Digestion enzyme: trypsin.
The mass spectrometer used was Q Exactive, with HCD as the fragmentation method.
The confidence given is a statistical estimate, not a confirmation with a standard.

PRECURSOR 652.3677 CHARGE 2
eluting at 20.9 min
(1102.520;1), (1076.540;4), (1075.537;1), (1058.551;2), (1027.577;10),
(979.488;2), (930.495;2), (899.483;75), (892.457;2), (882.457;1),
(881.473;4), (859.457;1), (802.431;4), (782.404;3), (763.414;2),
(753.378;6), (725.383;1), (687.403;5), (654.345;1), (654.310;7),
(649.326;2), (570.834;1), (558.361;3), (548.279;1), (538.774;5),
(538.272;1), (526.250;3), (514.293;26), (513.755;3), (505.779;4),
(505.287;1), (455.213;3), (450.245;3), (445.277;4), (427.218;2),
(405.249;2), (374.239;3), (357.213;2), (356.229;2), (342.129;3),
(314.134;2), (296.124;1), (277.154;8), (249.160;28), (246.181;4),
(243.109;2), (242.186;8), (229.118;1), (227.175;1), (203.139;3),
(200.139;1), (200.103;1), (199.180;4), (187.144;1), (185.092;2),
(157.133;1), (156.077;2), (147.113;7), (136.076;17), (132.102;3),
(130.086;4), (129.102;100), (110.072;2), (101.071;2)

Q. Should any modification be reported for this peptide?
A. None.

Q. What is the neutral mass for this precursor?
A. 1302.721 Da, found by subtracting 1.00728 from the m/z and multiplying the difference by 2.

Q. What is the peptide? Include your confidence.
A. {"YLKPDELAQVK": "99%"}

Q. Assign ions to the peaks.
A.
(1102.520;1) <n/a>, (1076.540;4) <n/a>, (1075.537;1) <n/a>, (1058.551;2) <b9>, (1027.577;10) <y9>,
(979.488;2) <n/a>, (930.495;2) <b8>, (899.483;75) <y8>, (892.457;2) <n/a>, (882.457;1) <y8-NH3>,
(881.473;4) <y8-H2O>, (859.457;1) <b7>, (802.431;4) <y7>, (782.404;3) <n/a>, (763.414;2) <n/a>,
(753.378;6) <n/a>, (725.383;1) <n/a>, (687.403;5) <y6>, (654.345;1) <n/a>, (654.310;7) <internal-PDELAQ>,
(649.326;2) <n/a>, (570.834;1) <y10 2+>, (558.361;3) <y5>, (548.279;1) <n/a>, (538.774;5) <n/a>,
(538.272;1) <n/a>, (526.250;3) <internal-PDELA>, (514.293;26) <y9 2+>, (513.755;3) <n/a>, (505.779;4) <y9-NH3 2+>,
(505.287;1) <y9-H2O 2+>, (455.213;3) <internal-PDEL>, (450.245;3) <y8 2+>, (445.277;4) <y4>, (427.218;2) <n/a>,
(405.249;2) <b3>, (374.239;3) <y3>, (357.213;2) <y3-NH3>, (356.229;2) <y3-H2O>, (342.129;3) <internal-PDE>,
(314.134;2) <n/a>, (296.124;1) <n/a>, (277.154;8) <b2>, (249.160;28) <a2>, (246.181;4) <y2>,
(243.109;2) <n/a>, (242.186;8) <internal-LK>, (229.118;1) <n/a>, (227.175;1) <n/a>, (203.139;3) <n/a>,
(200.139;1) <n/a>, (200.103;1) <internal-AQ>, (199.180;4) <n/a>, (187.144;1) <n/a>, (185.092;2) <n/a>,
(157.133;1) <n/a>, (156.077;2) <n/a>, (147.113;7) <y1>, (136.076;17) <Imm-Y>, (132.102;3) <n/a>,
(130.086;4) <y1-NH3>, (129.102;100) <y1-H2O>, (110.072;2) <n/a>, (101.071;2) <Imm-Q>

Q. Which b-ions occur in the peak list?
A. b2, b3, b7, b8 and b9.

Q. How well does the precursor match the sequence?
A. theoretical_mz=652.3665; error=+1.9 ppm.

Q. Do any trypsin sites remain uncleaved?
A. No, none.